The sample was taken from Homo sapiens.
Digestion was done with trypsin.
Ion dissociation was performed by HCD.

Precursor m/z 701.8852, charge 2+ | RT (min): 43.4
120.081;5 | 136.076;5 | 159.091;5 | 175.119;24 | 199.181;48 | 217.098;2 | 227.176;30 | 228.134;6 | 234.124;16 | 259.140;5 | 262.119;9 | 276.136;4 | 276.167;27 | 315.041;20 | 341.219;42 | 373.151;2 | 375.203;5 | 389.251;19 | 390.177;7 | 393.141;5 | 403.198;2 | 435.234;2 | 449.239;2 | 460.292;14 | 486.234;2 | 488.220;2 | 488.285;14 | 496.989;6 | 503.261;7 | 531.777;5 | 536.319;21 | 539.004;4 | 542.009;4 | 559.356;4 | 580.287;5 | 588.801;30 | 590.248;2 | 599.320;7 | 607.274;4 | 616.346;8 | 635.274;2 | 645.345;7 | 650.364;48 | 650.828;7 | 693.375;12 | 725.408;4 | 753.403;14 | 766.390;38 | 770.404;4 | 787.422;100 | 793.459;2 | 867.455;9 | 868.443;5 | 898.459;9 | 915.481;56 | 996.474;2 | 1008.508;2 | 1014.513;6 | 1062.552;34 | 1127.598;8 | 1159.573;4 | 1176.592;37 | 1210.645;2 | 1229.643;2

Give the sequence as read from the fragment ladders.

Precursor: m/z 701.8852; charge: 2+; neutral mass: 1401.756 Da.

y ladder, starting at 19.018 for water plus a proton, read from the C-terminus:
y1 175.119: +156.101 = R
y2 276.167: +101.048 = T
y3 389.251: +113.084 = L/I
y4 536.319: +147.068 = F
y5 650.364: +114.045 = N
y6 787.422: +137.058 = H
y7 915.481: +128.059 = Q
y8 1062.552: +147.071 = F
y9 1176.592: +114.040 = N
End of the y ladder to MH+: 226.17 = possibly L/I + L/I

b ions read from the N-terminal end; the starting point is a proton (1.007):
b2 227.176: +226.169 = possibly L/I + L/I
b3 341.219: +114.043 = N
b4 488.285: +147.066 = F
b5 616.346: +128.061 = Q
b6 753.403: +137.057 = H
b7 867.455: +114.052 = N
b8 1014.513: +147.058 = F
b9 1127.598: +113.085 = L/I
What is left from the last b ion to MH+ less water: 257.15 = tentatively E + K, or R + T, order unknown

Reading, N- to C-terminus: (226.169 Da)NFQHNFLTR (unresolved stretches are given as masses). Mass does not tell L from I, so L stands for either.

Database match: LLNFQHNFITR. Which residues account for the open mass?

Gap 226.169 -> LL (226.168)
Its calculated mass is 1401.752 Da, and the precursor gives 1401.756.

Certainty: 0.99
Identified fragments: 120.081 [Imm-F]; 175.119 [y1]; 199.181 [a2]; 227.176 [b2]; 228.134 [int. LN]; 234.124 [int. NF-CO]; 259.140 [y2-NH3]; 262.119 [int. NF]; 276.136 [int. FQ]; 276.167 [y2]; 341.219 [b3]; 375.203 [int. LNF]; 389.251 [y3]; 390.177 [int. NFQ]; 449.239 [y7-H2O^2+]; 460.292 [a4]; 488.285 [b4]; 503.261 [int. LNFQ]; 531.777 [y8^2+]; 536.319 [y4]; 580.287 [y9-NH3^2+]; 588.801 [y9^2+]; 599.320 [b5-NH3]; 616.346 [b5]; 645.345 [y10^2+]; 650.364 [y5]; 693.375 [precursor-NH3^2+]; 725.408 [a6]; 753.403 [b6]; 787.422 [y6]; 867.455 [b7]; 898.459 [y7-NH3]; 915.481 [y7]; 1014.513 [b8]; 1062.552 [y8]; 1127.598 [b9]; 1159.573 [y9-NH3]; 1176.592 [y9]; 1210.645 [b10-H2O]